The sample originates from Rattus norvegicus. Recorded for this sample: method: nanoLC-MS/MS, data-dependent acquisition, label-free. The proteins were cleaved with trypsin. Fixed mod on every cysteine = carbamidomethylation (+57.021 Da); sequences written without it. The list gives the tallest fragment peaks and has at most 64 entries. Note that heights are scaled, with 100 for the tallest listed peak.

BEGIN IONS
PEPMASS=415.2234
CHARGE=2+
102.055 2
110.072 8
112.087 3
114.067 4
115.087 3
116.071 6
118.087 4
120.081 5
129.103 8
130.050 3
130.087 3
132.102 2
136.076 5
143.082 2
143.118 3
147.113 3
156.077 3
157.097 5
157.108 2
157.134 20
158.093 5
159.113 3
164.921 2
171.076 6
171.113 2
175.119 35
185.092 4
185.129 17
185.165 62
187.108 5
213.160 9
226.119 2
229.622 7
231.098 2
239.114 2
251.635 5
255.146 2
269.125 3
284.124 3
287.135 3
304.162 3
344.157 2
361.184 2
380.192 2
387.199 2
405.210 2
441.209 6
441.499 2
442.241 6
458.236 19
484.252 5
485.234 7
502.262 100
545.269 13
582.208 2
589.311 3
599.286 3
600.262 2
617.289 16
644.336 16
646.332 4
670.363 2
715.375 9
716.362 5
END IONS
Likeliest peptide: LVDPTER [99%]
Mods: none; Calculated mass: 828.4341 Da; Precursor error: -2.3 ppm; Cleavages seen: 6 of 6; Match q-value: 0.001; Observed mass: 828.432 Da; Peptide ends: one end was not made by the enzyme; Stretches of unproven order: none
Ion assignments:
102.055,imm E
112.087,imm R-NH3
157.108,y1-H2O
158.093,y1-NH3
175.119,y1
185.165,a2
213.160,b2
231.098,internal TE
251.635,y4 2+
287.135,y2-NH3
304.162,y2
387.199,y3-H2O
405.210,y3
484.252,y4-H2O
485.234,y4-NH3
502.262,y4
600.262,y5-NH3
617.289,y5
716.362,y6